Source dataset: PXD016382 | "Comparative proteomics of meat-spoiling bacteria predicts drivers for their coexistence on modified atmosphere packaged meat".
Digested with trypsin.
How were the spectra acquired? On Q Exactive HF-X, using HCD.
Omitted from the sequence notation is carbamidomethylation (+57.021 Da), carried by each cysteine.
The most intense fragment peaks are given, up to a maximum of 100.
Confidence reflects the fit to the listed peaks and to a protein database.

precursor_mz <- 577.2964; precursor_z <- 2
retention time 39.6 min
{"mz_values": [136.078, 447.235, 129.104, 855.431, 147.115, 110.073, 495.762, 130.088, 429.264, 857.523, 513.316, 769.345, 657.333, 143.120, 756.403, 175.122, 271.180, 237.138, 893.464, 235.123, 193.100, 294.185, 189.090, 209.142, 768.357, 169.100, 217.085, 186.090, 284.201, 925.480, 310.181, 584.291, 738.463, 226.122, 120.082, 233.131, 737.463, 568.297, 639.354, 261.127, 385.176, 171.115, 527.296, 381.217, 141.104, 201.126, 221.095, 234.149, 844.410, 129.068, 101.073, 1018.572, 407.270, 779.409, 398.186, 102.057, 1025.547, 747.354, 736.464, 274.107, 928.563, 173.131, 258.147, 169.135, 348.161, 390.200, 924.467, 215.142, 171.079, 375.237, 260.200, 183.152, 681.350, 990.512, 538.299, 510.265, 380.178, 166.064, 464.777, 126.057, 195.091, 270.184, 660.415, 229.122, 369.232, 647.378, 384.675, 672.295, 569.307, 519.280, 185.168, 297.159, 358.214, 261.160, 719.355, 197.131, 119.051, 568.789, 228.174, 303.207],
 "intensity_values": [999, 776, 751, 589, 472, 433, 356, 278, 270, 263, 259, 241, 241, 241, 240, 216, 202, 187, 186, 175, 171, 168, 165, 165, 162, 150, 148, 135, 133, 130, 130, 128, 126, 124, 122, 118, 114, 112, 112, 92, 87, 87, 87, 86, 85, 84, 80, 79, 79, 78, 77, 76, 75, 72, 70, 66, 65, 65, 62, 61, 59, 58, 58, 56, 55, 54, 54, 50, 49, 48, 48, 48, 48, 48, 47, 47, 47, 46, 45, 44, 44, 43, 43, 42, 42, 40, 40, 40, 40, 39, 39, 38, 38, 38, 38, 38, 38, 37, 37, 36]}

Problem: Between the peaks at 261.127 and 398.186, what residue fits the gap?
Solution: The residue matching the gap of 137.059 is histidine (H), residue mass 137.059.

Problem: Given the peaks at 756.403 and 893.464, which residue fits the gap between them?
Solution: Difference 137.061, in line with histidine (H) (residue mass 137.059).

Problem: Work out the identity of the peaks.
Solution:
ion	m/z
y1 +K	147.12
y2 +Y	310.18
y3 +A	381.22
y4 +E	510.27
y5 +F	657.33
y6 +V	756.40
y7 +H	893.46
y7^2	447.24
y8 +P	990.51
y8^2	495.76
b2 +YP	261.13
b3 +H	398.19
b7	844.41
y1-18	129.10
y1-17	130.09
b3-18	380.18
a2	233.13
internal FEA	348.16
imm. E	102.06
imm. H	110.07
imm. F	120.08
imm. Y	136.08

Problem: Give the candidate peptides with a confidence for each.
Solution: YPHVFEAYK, almost certain, 99%

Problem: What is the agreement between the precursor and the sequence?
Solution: Using the theoretical m/z of 577.2875, one obtains an error of +15.5 ppm.

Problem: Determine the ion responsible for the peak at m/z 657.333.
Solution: m/z 657.333 = y5; the last 5 residues (FEAYK), charge 1+.